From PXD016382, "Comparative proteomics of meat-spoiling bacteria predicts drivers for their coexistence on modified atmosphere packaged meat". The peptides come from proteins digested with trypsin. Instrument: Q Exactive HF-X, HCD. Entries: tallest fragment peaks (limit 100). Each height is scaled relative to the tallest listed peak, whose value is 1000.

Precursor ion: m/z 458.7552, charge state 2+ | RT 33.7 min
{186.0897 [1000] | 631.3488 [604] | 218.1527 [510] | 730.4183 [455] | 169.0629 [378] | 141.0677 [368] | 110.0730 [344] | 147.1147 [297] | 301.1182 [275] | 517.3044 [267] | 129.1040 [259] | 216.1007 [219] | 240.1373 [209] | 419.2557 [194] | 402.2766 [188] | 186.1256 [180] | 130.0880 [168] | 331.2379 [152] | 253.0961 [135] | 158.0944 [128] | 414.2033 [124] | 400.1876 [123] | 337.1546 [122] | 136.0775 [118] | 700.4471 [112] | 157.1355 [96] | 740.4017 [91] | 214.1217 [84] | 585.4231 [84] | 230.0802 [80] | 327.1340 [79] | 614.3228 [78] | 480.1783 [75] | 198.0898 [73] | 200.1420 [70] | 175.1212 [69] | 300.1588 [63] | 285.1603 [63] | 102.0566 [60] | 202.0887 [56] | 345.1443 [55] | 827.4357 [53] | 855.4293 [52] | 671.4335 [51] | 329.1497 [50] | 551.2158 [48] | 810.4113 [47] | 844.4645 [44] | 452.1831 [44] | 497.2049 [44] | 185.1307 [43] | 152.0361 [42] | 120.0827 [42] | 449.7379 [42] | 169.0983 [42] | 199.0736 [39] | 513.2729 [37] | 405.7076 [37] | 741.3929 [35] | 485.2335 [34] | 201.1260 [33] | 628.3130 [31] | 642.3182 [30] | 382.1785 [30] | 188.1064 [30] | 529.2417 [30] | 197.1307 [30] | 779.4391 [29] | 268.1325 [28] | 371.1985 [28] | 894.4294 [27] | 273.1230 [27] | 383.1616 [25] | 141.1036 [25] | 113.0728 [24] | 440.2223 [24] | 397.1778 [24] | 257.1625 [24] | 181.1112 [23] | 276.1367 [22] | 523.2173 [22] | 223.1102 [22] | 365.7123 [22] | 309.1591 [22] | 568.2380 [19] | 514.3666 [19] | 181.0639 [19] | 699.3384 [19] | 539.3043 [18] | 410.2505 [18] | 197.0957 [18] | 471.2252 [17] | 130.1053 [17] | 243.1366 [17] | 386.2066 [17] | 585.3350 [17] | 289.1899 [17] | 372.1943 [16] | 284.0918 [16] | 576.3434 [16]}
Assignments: y1 +K 147.1147, y2 +A 218.1527, y3 +A 289.1899, y7 779.4391, b2 +HD 253.0961, b4 +LY 529.2417, b5 +V 628.3130, y1-H2O 129.1040, y1-NH3 130.0880, y2-H2O 200.1420, y2-NH3 201.1260, immonium H 110.0730, immonium Y 136.0775, y1-H2O M+1 130.1053
Peptide call: HDLYVAAK
Chance of being right: 0.99
Monoisotopic mass: 915.4814 Da; Precursor error: +15.7 ppm; Backbone bonds with an ion: 6 of 7; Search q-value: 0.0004; Measured neutral mass: 915.496 Da